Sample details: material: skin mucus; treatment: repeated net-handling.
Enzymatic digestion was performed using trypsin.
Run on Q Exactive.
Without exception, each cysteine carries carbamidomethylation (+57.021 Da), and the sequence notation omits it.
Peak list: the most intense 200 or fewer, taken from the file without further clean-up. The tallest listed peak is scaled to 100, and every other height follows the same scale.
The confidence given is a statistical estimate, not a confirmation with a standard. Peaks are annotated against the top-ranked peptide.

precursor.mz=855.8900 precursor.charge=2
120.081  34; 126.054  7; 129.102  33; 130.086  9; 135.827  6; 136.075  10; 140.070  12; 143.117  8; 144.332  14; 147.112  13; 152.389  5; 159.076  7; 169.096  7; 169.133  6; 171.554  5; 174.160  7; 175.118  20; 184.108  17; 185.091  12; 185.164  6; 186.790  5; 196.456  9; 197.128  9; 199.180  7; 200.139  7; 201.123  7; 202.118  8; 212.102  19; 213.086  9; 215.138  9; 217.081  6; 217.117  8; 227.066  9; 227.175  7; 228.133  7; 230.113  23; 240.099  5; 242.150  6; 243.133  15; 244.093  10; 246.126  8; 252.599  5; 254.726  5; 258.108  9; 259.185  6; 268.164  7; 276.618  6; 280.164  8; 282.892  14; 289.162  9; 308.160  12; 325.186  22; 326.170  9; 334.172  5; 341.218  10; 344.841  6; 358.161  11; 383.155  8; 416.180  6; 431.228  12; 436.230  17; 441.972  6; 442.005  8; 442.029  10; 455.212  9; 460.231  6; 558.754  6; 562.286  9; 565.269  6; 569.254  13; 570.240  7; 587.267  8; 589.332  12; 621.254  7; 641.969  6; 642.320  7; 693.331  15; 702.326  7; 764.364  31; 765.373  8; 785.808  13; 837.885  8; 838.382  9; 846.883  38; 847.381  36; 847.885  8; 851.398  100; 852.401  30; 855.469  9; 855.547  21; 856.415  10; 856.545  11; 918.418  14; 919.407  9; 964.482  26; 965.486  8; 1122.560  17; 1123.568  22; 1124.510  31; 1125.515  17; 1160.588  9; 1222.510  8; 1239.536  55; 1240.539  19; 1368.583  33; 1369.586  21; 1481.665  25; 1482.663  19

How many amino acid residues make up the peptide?
A total of 14 residues.

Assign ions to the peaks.
120.08 immonium F, 159.08 internal-SA, 175.12 y1, 197.13 internal-TL-H2O, 201.12 internal-IS, 202.12 a2, 212.10 b2-H2O, 213.09 b2-NH3, 215.14 internal-TL, 230.11 b2, 240.10 internal-QE-H2O, 243.13 internal-LE, 258.11 internal-QE, 289.16 y2, 325.19 b3-H2O, 326.17 b3-NH3, 358.16 internal-LED, 416.18 internal-SAQE, 436.23 y3, 455.21 b4-NH3, 565.27 y4, 569.25 b5-H2O, 570.24 b5-NH3, 587.27 b5, 693.33 y5, 764.36 y6, 765.37 y6 isotope, 846.88 precursor-H2O++, 847.38 precursor-H2O++ isotope, 847.89 precursor-H2O++ 2nd isotope, 851.40 y7, 852.40 y7 isotope, 964.48 y8, 965.49 y8 isotope, 1124.51 y9, 1125.52 y9 isotope, 1222.51 y10-NH3, 1239.54 y10, 1240.54 y10 isotope, 1368.58 y11, 1369.59 y11 isotope, 1481.67 y12, 1482.66 y12 isotope

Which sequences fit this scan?
QTLEDCISAQEFNR 0.99

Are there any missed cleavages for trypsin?
No.

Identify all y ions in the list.
y1, y2, y3, y4, y5, y6, y7, y8, y9, y10, y11 and y12.

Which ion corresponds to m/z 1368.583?
It is y11 at m/z 1368.583: the last 11 residues (EDCISAQEFNR), charge 1+.

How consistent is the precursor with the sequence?
Theoretical m/z = 855.8912, thus error = -1.4 ppm.